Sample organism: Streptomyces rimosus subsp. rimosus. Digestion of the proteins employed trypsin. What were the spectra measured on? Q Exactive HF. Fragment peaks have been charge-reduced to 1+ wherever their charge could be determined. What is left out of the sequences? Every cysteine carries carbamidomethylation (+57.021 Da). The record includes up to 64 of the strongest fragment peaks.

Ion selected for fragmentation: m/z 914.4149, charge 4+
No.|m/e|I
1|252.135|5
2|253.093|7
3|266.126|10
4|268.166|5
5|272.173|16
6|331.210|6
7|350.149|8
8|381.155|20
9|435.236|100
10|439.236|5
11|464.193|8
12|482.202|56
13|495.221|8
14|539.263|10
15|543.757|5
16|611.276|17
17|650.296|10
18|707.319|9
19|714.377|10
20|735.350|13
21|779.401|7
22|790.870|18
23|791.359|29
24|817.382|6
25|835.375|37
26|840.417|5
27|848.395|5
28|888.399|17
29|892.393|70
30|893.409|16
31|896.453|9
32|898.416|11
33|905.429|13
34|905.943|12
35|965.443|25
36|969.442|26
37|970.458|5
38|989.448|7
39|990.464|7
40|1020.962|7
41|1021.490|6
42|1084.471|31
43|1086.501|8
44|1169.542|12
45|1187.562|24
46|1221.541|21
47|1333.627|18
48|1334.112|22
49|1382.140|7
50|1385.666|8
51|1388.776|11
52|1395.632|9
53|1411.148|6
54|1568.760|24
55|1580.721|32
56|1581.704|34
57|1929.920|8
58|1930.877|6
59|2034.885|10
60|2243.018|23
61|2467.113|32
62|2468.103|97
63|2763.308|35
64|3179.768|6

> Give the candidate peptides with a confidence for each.
1. GAHDTPAGQGPPTPQGQQPHDPYVHDAYANDPYR: confident, 99%

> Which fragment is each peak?
y3 435.236
y6 735.350
y7 898.416
y8 969.442
y9 1084.471
y10 1221.541
y10^2+ 611.276
y13 1580.721
y13^2+ 790.870
y14^2+ 848.395
y16^2+ 965.443
y19 2243.018
y21 2468.103
y23^2+ 1333.627
y24 2763.308
y24^2+ 1382.140
b3 266.126
b4 381.155
b5 482.202
b7 650.296
b8 707.319
b9 835.375
b10 892.393
b11 989.448
b11^2+ 495.221
b12 1086.501
b12^2+ 543.757
b13 1187.562
y17-NH3^2+ 1020.962
b5-H2O 464.193
b9-H2O 817.382
b13-H2O 1169.542
b15-NH3 1395.632
internal-GPP 252.135
internal-HD 253.093
internal-PHD 350.149
internal-PQGQQ 539.263

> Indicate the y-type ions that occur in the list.
y3, y6, y7, y8, y9, y10, y13, y14, y16, y19, y21, y23 and y24.

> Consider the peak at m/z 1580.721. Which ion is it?
The ion y13 accounts for m/z 1580.721: the last 13 residues (PYVHDAYANDPYR), charge 1+.